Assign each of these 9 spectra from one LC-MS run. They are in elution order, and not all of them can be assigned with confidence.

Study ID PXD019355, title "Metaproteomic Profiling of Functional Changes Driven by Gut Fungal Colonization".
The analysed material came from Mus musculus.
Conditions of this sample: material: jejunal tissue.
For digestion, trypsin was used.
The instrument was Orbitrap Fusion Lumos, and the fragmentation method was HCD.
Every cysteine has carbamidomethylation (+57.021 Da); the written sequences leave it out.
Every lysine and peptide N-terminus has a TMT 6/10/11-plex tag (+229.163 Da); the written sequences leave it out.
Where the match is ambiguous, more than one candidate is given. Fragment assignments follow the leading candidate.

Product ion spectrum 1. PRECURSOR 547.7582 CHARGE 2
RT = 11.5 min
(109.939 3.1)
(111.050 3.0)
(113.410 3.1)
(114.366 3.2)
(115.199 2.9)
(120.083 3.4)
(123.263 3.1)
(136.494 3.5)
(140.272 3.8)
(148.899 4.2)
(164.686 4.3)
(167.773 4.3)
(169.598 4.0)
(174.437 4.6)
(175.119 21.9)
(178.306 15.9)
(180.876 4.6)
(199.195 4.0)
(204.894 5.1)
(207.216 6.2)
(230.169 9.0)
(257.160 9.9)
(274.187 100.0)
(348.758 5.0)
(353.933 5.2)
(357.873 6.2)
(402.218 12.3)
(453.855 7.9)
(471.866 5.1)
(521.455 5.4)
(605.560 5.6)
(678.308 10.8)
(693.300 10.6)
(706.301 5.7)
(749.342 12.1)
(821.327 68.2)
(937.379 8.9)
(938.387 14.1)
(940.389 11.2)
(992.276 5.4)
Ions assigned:
mz,ion
175.119,y1
274.187,y2
693.300,y6
402.218,b2
706.301,b5
821.327,b6
257.160,y2-NH3
678.308,a5
230.169,cleaved tag
Leading candidate: GDGSCDVR
Probability correct: 0.45
Close rivals: other 0.55

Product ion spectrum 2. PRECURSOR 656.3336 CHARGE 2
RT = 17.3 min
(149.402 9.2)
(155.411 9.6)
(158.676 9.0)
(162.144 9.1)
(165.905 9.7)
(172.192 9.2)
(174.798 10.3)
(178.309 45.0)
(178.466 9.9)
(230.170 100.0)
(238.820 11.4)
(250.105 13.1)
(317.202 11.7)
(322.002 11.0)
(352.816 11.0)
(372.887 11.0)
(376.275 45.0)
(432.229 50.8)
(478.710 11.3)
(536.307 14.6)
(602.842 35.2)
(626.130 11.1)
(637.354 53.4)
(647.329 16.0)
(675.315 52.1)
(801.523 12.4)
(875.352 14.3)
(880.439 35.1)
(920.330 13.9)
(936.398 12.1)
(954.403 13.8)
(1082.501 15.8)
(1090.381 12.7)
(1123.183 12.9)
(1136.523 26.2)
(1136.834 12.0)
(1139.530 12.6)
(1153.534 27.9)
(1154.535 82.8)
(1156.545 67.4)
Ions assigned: no ion series assigned
Leading candidate: unknown

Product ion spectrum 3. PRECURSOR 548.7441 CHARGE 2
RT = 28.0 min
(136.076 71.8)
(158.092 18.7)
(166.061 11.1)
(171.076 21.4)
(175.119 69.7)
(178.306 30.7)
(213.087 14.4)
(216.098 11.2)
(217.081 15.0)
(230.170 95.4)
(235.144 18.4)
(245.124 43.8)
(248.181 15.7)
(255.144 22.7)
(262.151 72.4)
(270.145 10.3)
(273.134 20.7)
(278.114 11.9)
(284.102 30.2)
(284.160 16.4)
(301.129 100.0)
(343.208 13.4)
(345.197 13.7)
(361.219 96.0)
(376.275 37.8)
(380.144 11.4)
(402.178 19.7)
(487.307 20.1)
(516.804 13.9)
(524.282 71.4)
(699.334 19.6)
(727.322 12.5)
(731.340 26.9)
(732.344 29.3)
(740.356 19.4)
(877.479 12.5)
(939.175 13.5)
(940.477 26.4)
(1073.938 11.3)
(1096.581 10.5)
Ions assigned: no ion series assigned
Leading candidate: no reliable match

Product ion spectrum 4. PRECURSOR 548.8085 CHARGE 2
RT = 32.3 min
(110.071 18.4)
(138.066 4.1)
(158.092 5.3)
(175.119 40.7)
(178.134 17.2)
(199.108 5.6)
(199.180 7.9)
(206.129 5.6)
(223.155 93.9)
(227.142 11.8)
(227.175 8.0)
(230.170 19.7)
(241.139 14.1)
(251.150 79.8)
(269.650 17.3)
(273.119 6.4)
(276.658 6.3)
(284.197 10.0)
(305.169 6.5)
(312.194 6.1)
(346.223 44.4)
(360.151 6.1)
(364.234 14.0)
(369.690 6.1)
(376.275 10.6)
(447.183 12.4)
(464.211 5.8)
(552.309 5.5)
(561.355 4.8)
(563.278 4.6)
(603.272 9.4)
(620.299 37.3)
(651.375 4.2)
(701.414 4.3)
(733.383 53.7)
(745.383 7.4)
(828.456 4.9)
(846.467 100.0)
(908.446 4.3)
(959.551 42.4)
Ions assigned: no ion series assigned
Leading candidate: unidentified

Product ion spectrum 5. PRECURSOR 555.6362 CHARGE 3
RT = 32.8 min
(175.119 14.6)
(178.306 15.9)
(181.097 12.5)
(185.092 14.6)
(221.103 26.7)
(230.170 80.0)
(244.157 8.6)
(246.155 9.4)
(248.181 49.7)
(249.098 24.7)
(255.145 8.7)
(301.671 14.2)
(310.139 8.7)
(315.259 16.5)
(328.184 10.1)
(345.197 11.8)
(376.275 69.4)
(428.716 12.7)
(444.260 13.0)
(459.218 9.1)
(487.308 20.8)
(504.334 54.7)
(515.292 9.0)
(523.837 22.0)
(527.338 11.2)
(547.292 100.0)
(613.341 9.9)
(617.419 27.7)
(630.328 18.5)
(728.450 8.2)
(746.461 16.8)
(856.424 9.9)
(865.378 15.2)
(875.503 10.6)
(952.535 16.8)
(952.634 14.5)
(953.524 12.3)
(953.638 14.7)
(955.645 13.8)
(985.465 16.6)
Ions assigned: no ion series assigned
Leading candidate: not identified

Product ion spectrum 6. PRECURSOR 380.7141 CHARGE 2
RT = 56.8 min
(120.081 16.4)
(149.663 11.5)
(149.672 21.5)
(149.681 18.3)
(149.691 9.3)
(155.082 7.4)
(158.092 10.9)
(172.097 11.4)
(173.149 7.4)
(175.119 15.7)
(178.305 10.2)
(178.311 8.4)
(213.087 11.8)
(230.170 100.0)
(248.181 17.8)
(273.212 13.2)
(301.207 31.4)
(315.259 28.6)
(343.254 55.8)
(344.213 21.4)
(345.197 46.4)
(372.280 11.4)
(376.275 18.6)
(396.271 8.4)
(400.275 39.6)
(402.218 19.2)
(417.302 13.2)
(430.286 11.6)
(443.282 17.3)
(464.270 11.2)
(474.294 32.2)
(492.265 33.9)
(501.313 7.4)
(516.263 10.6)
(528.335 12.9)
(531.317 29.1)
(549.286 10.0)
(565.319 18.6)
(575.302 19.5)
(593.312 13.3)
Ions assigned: no ion series assigned
Leading candidate: none found

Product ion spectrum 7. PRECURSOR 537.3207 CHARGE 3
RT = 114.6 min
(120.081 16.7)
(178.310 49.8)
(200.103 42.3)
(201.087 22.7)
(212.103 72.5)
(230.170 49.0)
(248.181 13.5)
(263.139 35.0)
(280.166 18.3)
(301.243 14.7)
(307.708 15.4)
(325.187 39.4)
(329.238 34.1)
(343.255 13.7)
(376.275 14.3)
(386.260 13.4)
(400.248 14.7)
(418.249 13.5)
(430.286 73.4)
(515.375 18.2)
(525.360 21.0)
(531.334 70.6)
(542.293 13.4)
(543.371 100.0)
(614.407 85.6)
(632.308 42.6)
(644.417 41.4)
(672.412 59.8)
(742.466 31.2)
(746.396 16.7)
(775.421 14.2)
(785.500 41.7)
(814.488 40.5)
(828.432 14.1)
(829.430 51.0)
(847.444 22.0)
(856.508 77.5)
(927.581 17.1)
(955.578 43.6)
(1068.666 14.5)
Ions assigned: no ion series assigned
Leading candidate: none found

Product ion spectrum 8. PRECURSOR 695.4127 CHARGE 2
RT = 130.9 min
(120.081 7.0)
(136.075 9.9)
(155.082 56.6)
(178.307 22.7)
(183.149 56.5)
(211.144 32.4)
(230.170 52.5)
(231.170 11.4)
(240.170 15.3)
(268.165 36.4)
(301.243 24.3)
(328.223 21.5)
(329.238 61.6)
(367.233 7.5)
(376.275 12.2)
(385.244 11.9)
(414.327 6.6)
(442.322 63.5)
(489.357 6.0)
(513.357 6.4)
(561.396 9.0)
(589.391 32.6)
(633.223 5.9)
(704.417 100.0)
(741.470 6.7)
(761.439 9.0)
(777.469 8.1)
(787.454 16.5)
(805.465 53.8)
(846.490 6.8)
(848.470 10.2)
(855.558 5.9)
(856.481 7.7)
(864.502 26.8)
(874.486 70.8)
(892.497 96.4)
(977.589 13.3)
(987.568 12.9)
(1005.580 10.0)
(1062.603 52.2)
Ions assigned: no ion series assigned
Leading candidate: unassigned

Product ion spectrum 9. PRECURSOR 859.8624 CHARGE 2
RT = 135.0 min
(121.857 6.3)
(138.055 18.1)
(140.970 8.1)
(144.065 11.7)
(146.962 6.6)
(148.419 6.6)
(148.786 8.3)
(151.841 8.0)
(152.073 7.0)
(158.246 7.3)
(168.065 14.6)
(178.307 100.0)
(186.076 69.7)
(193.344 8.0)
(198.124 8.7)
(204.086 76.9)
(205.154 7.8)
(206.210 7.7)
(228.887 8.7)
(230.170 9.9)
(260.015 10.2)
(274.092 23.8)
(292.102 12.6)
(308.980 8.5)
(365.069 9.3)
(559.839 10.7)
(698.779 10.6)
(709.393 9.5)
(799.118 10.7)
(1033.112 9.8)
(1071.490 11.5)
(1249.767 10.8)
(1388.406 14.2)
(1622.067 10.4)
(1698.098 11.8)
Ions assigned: no ion series assigned
Leading candidate: not identified